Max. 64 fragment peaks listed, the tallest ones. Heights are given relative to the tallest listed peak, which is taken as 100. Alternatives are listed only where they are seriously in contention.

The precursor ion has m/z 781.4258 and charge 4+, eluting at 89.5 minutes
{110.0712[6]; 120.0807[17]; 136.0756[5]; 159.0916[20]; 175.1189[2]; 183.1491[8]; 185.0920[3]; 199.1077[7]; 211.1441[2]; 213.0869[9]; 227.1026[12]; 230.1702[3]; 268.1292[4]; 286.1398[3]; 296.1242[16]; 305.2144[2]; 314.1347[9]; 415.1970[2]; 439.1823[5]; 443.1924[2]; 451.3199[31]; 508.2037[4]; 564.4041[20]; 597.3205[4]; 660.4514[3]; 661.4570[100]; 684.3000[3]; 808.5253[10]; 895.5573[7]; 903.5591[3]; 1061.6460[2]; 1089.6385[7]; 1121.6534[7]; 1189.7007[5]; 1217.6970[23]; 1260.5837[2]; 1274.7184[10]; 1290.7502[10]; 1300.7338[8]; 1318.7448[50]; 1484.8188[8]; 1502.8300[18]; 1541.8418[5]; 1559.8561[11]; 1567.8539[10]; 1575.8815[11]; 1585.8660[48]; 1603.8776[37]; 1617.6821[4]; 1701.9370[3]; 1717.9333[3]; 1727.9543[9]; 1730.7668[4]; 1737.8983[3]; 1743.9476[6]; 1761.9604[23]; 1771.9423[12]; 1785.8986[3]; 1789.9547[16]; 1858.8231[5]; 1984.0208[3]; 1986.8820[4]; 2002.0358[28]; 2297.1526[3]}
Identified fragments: {"451.3199": "y1+", "564.4041": "y2+", "661.4570": "y3+", "808.5253": "y4+", "895.5573": "y5+", "1121.6534": "y7+", "903.5591": "b5+", "1089.6385": "b6+", "1217.6970": "b7+", "1318.7448": "b8+", "1502.8300": "b10+", "1603.8776": "b11+", "1789.9547": "b12+", "2002.0358": "b14+", "1300.7338": "b8-H2O+", "1484.8188": "b10-H2O+", "1585.8660": "b11-H2O+", "1771.9423": "b12-H2O+", "1984.0208": "b14-H2O+", "2297.1526": "b17-H2O+", "1061.6460": "a6+", "1189.7007": "a7+", "1290.7502": "a8+", "1575.8815": "a11+", "1761.9604": "a12+", "183.1491": "int PL-CO", "185.0920": "int PS", "199.1077": "int TP", "211.1441": "int PL", "213.0869": "int PD", "227.1026": "int PE", "268.1292": "int TPS-H2O", "286.1398": "int TPS", "296.1242": "int PES-H2O", "314.1347": "int PES", "439.1823": "int PDPE", "684.3000": "int PSTWPD", "120.0807": "imm F", "159.0916": "imm W", "305.2144": "whole tag"}
Best hit: [+304.2071]-RLEVTWQTPSTWPDPESFPLK[+304.2071], firm, 99%
Mods: a TMTpro tag on the N-terminus and a TMTpro tag on K21
Calculated mass: 3121.6734 Da
Explained intensity: 84%
Protein match: Ciliary neurotrophic factor receptor subunit alpha (Cntfr, Q08406)
Location: 221-241
Order not fixed by the main ion series: R1-T5, P9-S10, P13-D14, P15-E16

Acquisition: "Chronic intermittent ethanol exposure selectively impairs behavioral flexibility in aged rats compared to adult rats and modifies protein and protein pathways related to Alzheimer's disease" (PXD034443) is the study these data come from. Organism(s): Rattus norvegicus. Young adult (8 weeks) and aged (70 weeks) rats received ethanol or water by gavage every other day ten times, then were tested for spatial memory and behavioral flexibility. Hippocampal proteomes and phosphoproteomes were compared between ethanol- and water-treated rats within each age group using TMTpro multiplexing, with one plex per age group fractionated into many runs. Sample details: material: hippocampus; time: aged (70 weeks old at start); tmt mix: ethanol gavage and water gavage rats; fraction: 9. Enzymatic digestion was performed using trypsin. Analysis was carried out on Q Exactive HF.